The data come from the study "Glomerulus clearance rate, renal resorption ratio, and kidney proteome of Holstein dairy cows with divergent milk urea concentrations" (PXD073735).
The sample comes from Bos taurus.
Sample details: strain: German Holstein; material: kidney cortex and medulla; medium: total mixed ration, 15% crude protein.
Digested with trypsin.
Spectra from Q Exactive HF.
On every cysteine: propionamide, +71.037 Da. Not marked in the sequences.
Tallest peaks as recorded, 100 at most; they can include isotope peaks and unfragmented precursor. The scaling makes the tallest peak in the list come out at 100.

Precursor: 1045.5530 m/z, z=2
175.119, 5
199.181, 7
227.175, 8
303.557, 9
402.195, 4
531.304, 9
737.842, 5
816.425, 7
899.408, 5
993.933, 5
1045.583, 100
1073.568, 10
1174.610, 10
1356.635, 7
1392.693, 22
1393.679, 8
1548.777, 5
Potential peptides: {"LILDSGVSMTGSIAVDWIGR": 0.90}
Monoisotopic mass: 2089.0878 Da; Precursor error: +1.8 ppm; Intensity explained: 37%; Cleavages seen: 8 of 19; Protein: Low-density lipoprotein receptor-related protein 2 (LRP2, F1N6H1); Observed mass: 2089.091 Da; Stretches of unproven order: L3-S5, G6-V7, S8-M9, G11-I13, A14-D16, W17-G19
Marked peaks: 175.119 is y1 +R, 531.304 is y4 +WIG, 816.425 is y7 +AVD, 1073.568 is y10 +GSI, 1174.610 is y11 +T, 1392.693 is y13 +SM, 1548.777 is y15 +GV, 227.175 is b2 +LI, 199.181 is a2